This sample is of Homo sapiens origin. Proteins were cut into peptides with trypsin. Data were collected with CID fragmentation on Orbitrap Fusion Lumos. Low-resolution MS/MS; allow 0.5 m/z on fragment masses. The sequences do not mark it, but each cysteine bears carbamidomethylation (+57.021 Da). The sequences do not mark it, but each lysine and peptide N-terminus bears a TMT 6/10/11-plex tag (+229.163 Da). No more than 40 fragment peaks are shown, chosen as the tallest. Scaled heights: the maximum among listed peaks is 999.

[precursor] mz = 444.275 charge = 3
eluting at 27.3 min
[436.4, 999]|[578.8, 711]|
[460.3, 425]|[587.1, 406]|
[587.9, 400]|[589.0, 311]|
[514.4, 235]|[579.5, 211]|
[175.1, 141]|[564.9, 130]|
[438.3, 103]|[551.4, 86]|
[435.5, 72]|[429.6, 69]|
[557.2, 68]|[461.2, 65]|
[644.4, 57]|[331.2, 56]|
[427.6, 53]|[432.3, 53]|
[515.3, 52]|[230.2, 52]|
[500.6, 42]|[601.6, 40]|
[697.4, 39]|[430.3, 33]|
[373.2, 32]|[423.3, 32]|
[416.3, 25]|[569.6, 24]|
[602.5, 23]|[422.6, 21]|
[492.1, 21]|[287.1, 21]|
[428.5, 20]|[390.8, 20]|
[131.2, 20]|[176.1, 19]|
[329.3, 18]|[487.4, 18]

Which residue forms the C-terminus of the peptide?
Arginine (R)

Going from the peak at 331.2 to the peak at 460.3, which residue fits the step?
The step is 129.1; glutamate (E) has residue mass 129.0 and matches it.

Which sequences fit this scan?
TEPIKER
Reliability: very strong

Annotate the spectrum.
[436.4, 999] [y5 2+]|[578.8, 711] [b6 2+]|
[460.3, 425] [b2]|[587.1, 406] [unknown]|
[587.9, 400] [unknown]|[589.0, 311] [unknown]|
[514.4, 235] [b5 2+]|[579.5, 211] [unknown]|
[175.1, 141] [y1]|[564.9, 130] [unknown]|
[438.3, 103] [prec-H2O 3+]|[551.4, 86] [unknown]|
[435.5, 72] [unknown]|[429.6, 69] [unknown]|
[557.2, 68] [b3]|[461.2, 65] [b2 isotope]|
[644.4, 57] [y3-NH3]|[331.2, 56] [b1]|
[427.6, 53] [unknown]|[432.3, 53] [a2]|
[515.3, 52] [unknown]|[230.2, 52] [unknown]|
[500.6, 42] [unknown]|[601.6, 40] [unknown]|
[697.4, 39] [unknown]|[430.3, 33] [unknown]|
[373.2, 32] [unknown]|[423.3, 32] [unknown]|
[416.3, 25] [unknown]|[569.6, 24] [unknown]|
[602.5, 23] [unknown]|[422.6, 21] [unknown]|
[492.1, 21] [unknown]|[287.1, 21] [y2-NH3]|
[428.5, 20] [unknown]|[390.8, 20] [unknown]|
[131.2, 20] [unknown]|[176.1, 19] [unknown]|
[329.3, 18] [unknown]|[487.4, 18] [unknown]

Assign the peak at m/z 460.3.
Identity of m/z 460.3: b2 - the first 2 residues (TE), charge 1+.

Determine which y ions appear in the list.
y1 and y5.

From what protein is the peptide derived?
SH3 domain-containing protein 19 (SH3D19, Q5HYK7), residues 240 to 246.

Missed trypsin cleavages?
1: after K5.